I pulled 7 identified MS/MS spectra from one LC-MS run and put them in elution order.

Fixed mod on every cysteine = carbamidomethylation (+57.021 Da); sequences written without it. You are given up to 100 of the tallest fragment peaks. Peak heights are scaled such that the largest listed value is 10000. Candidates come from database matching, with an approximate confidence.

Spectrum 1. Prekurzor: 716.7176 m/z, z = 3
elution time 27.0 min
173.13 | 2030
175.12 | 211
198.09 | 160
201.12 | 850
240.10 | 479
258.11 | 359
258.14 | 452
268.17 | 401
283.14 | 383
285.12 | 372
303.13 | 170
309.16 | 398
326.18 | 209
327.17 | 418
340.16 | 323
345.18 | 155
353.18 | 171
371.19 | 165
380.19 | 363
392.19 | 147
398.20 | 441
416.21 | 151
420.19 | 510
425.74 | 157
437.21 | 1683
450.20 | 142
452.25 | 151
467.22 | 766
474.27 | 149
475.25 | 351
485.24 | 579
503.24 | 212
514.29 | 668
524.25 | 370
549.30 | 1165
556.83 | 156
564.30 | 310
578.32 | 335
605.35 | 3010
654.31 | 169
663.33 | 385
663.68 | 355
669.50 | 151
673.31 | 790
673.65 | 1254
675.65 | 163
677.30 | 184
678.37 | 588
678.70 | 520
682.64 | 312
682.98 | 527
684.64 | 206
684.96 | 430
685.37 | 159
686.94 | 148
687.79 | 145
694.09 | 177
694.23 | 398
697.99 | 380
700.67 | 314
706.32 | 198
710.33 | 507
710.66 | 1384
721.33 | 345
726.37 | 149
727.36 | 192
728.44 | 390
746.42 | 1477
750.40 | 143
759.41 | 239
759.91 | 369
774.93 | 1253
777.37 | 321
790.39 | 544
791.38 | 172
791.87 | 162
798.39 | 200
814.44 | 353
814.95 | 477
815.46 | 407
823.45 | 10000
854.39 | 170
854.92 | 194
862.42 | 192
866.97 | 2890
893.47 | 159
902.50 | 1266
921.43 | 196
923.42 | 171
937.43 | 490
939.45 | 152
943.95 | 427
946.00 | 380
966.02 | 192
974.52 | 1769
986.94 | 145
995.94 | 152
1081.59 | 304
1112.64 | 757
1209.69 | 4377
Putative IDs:
* SLGSASPGPGQPPLSSPTR[Methyl]GGVK 0.98
Mods: methylation on R19; Calculated mass: 2147.1335 Da; Precursor error: -1.2 ppm
Peak assignments: a2+ 173.13 | b2+ 201.12 | b3+ 258.14 | internal PGQ 283.14 | internal GSAS 303.13 | internal PGPG 309.16 | b4-H2O+ 327.17 | internal GPGQ 340.16 | b4+ 345.18 | internal PGQP 380.19 | b5-H2O+ 398.20 | b5+ 416.21 | internal PGPGQ 437.21 | a6+ 475.25 | b6-H2O+ 485.24 | b6+ 503.24 | y11++ 556.83 | y12++ 605.35 | y7+ 728.44 | y15++ 746.42 | y16++ 774.93 | y17-H2O++ 814.44 | y17-NH3++ 814.95 | y17++ 823.45 | y18++ 866.97 | y9+ 902.50 | b11-H2O+ 921.43 | b11+ 939.45 | y20++ 946.00 | y21++ 974.52 | y11+ 1112.64 | y12+ 1209.69

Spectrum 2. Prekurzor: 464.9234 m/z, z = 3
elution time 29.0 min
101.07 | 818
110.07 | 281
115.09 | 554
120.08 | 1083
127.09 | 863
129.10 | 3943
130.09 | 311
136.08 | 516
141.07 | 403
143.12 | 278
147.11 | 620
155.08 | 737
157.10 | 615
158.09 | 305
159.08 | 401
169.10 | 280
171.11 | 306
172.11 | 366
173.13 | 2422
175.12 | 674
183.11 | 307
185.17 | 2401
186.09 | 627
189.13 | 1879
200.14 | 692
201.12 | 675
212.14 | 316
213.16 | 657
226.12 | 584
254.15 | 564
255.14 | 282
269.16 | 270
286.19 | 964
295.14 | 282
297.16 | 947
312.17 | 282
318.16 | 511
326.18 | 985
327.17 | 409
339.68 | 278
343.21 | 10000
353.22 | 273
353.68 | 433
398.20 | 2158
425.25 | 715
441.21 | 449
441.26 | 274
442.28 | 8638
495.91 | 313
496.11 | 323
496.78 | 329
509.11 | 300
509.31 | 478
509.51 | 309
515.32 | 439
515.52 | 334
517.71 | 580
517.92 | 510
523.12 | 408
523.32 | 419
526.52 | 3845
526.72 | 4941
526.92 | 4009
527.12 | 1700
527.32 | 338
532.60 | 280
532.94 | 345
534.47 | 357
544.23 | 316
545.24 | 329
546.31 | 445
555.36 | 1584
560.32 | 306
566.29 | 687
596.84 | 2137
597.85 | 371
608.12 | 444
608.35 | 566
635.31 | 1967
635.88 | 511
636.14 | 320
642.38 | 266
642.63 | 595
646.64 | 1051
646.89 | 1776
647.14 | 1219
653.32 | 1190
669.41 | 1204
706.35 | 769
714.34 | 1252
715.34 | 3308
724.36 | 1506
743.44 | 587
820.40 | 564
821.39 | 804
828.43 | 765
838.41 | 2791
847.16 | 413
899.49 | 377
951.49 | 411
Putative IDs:
* TPQAPASANLVGPR[Methyl] 0.99
Mods: methylation on R14; Calculated mass: 1391.7521 Da; Precursor error: -2.7 ppm
Peak assignments: Imm-Q 101.07 | a2+ 171.11 | y3++ 172.11 | y1+ 189.13 | internal VGP 254.15 | y2-NH3+ 269.16 | y2+ 286.19 | internal PQA 297.16 | y3-NH3+ 326.18 | b3+ 327.17 | y3+ 343.21 | b4+ 398.20 | y4-NH3+ 425.25 | internal PASAN 441.21 | y4+ 442.28 | y5+ 555.36 | b6+ 566.29 | b7-H2O+ 635.31 | b7+ 653.32 | y6+ 669.41 | b8-H2O+ 706.35 | b8+ 724.36 | b9-H2O+ 820.40 | b9-NH3+ 821.39 | b9+ 838.41 | b10+ 951.49

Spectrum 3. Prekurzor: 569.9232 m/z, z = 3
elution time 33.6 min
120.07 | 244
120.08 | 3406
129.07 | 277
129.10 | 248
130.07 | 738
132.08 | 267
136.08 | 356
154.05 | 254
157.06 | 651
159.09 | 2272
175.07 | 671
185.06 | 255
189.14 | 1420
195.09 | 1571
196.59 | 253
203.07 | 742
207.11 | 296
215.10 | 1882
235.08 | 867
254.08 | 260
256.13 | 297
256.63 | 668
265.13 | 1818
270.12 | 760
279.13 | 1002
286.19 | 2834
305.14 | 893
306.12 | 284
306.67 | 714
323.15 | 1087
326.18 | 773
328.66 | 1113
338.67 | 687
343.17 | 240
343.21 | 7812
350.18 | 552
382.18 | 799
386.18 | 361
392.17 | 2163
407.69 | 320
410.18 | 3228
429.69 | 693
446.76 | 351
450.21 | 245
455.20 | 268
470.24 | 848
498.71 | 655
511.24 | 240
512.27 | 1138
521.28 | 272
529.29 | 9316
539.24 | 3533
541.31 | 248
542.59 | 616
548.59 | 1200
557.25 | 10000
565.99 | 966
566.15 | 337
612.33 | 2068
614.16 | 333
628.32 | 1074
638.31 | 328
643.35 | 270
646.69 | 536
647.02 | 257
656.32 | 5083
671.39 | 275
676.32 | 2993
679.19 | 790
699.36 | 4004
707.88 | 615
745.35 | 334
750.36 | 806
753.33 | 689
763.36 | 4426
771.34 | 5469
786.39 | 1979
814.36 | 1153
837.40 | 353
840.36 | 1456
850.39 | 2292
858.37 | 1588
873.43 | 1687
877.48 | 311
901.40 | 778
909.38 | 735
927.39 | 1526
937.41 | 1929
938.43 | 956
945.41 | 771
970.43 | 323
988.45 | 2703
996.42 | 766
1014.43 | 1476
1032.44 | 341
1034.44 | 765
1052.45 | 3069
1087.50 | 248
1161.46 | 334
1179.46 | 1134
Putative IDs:
* HGQSFVDSSSM[Oxidation]WGPR[Methyl] 0.99
Mods: oxidation on M11 and methylation on R15; Calculated mass: 1706.7471 Da; Precursor error: +0.4 ppm
Peak assignments: Imm-F 120.08 | internal SS-H2O 157.06 | Imm-W 159.09 | internal SS 175.07 | internal DS-H2O 185.06 | y1+ 189.14 | b2+ 195.09 | b4-H2O++ 196.59 | internal DS 203.07 | internal VD 215.10 | internal SM[Oxidation] 235.08 | y4-NH3++ 256.63 | b5-H2O++ 270.12 | b5++ 279.13 | y2+ 286.19 | b3-H2O+ 305.14 | b3-NH3+ 306.12 | y5-CH4SO++ 306.67 | b3+ 323.15 | y3-NH3+ 326.18 | b6++ 328.66 | y5++ 338.67 | y3+ 343.21 | y6-CH4SO++ 350.18 | y6++ 382.18 | b7++ 386.18 | b4-H2O+ 392.17 | b4+ 410.18 | b8++ 429.69 | y4-NH3+ 512.27 | y4+ 529.29 | b5-H2O+ 539.24 | precursor-CH4SO+++ 548.59 | b5+ 557.25 | y5-CH4SO+ 612.33 | a6+ 628.32 | b6-H2O+ 638.31 | b6+ 656.32 | y5+ 676.32 | y6-CH4SO+ 699.36 | y6-H2O+ 745.35 | b7-H2O+ 753.33 | y6+ 763.36 | b7+ 771.34 | y7-CH4SO+ 786.39 | b8-H2O+ 840.36 | y7+ 850.39 | b8+ 858.37 | y8-CH4SO+ 873.43 | y8+ 937.41 | b9+ 945.41 | y9-CH4SO+ 988.45 | b10-H2O+ 1014.43 | b10+ 1032.44 | y9-H2O+ 1034.44 | y9+ 1052.45 | b11-H2O+ 1161.46 | b11+ 1179.46

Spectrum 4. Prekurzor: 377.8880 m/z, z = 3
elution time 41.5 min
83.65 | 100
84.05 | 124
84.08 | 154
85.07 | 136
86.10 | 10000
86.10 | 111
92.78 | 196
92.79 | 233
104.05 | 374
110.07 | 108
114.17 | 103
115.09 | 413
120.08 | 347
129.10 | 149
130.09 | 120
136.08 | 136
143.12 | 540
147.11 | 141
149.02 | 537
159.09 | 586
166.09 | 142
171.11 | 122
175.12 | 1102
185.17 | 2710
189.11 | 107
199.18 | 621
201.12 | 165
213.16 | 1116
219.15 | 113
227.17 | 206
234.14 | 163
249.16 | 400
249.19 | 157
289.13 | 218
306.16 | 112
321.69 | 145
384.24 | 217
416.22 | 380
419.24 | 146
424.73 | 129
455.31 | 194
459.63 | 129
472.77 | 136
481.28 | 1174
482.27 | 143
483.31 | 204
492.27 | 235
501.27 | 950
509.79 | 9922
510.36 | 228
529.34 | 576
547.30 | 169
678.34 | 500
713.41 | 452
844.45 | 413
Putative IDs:
* IGLR[Methyl]MQLMR 0.99
Mods: methylation on R4; Calculated mass: 1130.6416 Da; Precursor error: +0.5 ppm
Peak assignments: Imm-Q-NH3 84.05 | Imm-L/I 86.10 | Imm-M 104.05 | a2+ 143.12 | b2+ 171.11 | y1+ 175.12 | b4-NH3++ 219.15 | y2-NH3+ 289.13 | y2+ 306.16 | y6-NH3++ 416.22 | y3+ 419.24 | y6++ 424.73 | y7-NH3++ 472.77 | y7++ 481.28 | y8-NH3++ 501.27 | y8++ 509.79 | y4+ 547.30 | y5+ 678.34 | b6+ 713.41

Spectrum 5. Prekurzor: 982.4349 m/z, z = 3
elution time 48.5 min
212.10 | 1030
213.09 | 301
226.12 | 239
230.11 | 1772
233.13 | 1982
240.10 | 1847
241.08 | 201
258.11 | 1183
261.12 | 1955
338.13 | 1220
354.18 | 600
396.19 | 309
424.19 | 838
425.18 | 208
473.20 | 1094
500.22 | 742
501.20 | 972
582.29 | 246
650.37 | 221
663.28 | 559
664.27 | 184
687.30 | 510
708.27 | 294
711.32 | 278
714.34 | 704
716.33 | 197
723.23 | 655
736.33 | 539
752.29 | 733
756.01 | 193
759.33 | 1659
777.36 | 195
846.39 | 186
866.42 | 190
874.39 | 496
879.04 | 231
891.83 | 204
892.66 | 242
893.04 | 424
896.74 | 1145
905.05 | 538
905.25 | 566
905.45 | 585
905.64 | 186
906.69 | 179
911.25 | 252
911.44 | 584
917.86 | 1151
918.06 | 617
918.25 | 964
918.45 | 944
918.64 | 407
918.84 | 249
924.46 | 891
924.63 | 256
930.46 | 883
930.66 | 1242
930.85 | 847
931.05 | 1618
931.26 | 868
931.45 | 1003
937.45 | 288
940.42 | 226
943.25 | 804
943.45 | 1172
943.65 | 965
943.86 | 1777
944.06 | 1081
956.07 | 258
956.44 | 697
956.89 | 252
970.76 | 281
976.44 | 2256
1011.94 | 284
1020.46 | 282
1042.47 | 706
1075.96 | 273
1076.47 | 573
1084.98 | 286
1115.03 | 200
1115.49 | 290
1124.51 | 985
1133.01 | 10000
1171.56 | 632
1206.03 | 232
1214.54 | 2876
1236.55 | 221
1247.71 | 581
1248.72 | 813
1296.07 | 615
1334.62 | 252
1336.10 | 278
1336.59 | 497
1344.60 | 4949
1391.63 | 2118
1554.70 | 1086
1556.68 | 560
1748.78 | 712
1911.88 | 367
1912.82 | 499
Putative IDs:
* QEPYYPQQYGHYGYNQR[Methyl]PPYGYY 0.99
Mods: methylation on R17; Calculated mass: 2944.2881 Da; Precursor error: -1.8 ppm
Peak assignments: internal PQ 226.12 | a2+ 230.11 | internal PY-CO 233.13 | b2-H2O+ 240.10 | b2-NH3+ 241.08 | b2+ 258.11 | internal PY 261.12 | b3-NH3+ 338.13 | internal PQQ 354.18 | internal PYY 424.19 | b4-H2O+ 500.22 | b4-NH3+ 501.20 | b5-H2O+ 663.28 | b5-NH3+ 664.27 | b11-H2O++ 687.30 | internal PQQYGH 711.32 | y6+ 759.33 | internal PYYPQQ 777.36 | y13++ 846.39 | y21+++ 896.74 | y15++ 956.44 | precursor-H2O+++ 976.44 | y16-NH3++ 1011.94 | y16++ 1020.46 | y17-NH3++ 1075.96 | y17-NH3++ isotope 1076.47 | b17-H2O++ 1084.98 | y18-NH3++ 1124.51 | y18++ 1133.01 | y9+ 1171.56 | y19-NH3++ 1206.03 | y19++ 1214.54 | b10-H2O+ 1236.55 | y20++ 1296.07 | y10+ 1334.62 | y21-NH3++ 1336.10 | y21-NH3++ isotope 1336.59 | y21++ 1344.60 | y11+ 1391.63 | y12+ 1554.70 | y14+ 1748.78 | y15+ 1911.88

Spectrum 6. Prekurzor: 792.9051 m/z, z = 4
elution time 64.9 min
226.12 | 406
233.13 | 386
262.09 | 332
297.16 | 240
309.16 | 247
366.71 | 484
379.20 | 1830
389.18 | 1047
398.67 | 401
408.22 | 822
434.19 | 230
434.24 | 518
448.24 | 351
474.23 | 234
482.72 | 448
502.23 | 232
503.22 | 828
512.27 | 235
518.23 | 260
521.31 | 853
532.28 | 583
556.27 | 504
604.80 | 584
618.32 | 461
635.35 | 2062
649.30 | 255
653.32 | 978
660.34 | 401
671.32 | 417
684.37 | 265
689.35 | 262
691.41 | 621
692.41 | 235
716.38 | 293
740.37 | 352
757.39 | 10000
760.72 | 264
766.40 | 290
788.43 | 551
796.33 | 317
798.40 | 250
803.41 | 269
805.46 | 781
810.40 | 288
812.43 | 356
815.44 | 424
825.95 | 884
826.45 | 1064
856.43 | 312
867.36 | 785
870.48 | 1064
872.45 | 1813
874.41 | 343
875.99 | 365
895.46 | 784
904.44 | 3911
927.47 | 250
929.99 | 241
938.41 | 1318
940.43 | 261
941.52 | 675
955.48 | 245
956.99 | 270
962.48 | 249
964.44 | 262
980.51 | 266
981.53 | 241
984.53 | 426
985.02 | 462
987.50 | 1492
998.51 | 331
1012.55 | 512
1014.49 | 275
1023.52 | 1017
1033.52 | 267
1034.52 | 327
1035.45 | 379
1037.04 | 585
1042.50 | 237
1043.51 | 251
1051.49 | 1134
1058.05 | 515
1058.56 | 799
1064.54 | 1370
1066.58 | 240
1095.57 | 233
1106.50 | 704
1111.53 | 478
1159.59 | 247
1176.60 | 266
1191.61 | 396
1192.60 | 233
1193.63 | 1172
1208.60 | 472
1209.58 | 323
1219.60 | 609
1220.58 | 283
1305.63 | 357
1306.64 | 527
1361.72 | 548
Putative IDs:
* AVPNPVINPYQPAPPSGYFM[Oxidation]AAIPQTQNR[Methyl] 0.90
Mods: oxidation on M20 and methylation on R29; Calculated mass: 3167.5862 Da; Precursor error: +1.6 ppm
Peak assignments: internal QPA 297.16 | internal PNP 309.16 | y6++ 379.20 | internal PYQ 389.18 | internal VPNP 408.22 | internal PPSGY 502.23 | internal NPYQ 503.22 | internal PNPVI 521.31 | y4+ 532.28 | internal PNPVIN 635.35 | internal PPSGYF 649.30 | y5+ 660.34 | b7+ 691.41 | y6-NH3+ 740.37 | y6+ 757.39 | b8-NH3+ 788.43 | b8+ 805.46 | y7+ 870.48 | y16-CH4SO++ 872.45 | y16++ 904.44 | y8+ 941.52 | y9+ 1012.55 | y19-H2O++ 1043.51 | y10+ 1159.59 | b11-NH3+ 1176.60 | b11+ 1193.63 | b13+ 1361.72

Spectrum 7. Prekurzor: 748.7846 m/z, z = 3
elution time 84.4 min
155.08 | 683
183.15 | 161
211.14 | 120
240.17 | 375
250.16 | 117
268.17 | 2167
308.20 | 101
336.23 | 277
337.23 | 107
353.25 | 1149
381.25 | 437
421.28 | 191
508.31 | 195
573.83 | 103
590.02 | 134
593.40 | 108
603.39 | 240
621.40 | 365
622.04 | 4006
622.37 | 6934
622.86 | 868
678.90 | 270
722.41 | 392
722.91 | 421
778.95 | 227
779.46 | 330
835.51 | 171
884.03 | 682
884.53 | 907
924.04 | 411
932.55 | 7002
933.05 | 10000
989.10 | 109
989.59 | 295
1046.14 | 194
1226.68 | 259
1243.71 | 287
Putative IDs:
* GPLIPPLLSLPPPPWGR[Methyl]GPIR 0.90
* GPLIPPLLSLPPPPWGRGPIR[Methyl] 0.10
Mods: methylation on R17; Calculated mass: 2243.3307 Da; Precursor error: +0.6 ppm
Peak assignments (best match): b2+ 155.08 | internal PL-CO 183.15 | internal PL 211.14 | a3+ 240.17 | b3-H2O+ 250.16 | b3+ 268.17 | internal IPP 308.20 | a4+ 353.25 | b4+ 381.25 | internal PLIP 421.28 | internal PPLLS 508.31 | y10++ 573.83 | internal PPLLSL 621.40 | y12++ 678.90 | y13++ 722.41 | y13++ isotope 722.91 | y14++ 778.95 | y14++ isotope 779.46 | y15++ 835.51 | y16++ 884.03 | y16++ isotope 884.53 | y17-NH3++ 924.04 | y17++ 932.55 | y17++ isotope 933.05 | y18++ 989.10 | y11-NH3+ 1226.68 | y11+ 1243.71

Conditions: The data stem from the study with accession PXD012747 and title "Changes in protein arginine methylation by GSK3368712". The sample was prepared from Homo sapiens. The study asks how inhibiting Type I protein arginine methyltransferases with GSK3368712 changes arginine methylation in cancer cell lines. Cells were treated with DMSO, GSK3368712, the PRMT5 inhibitor GSK3203591 or both for 4 days. Methylated peptides were enriched with antibodies against monomethyl, asymmetric dimethyl and symmetric dimethyl arginine. Digest: trypsin. Fragmentation = HCD.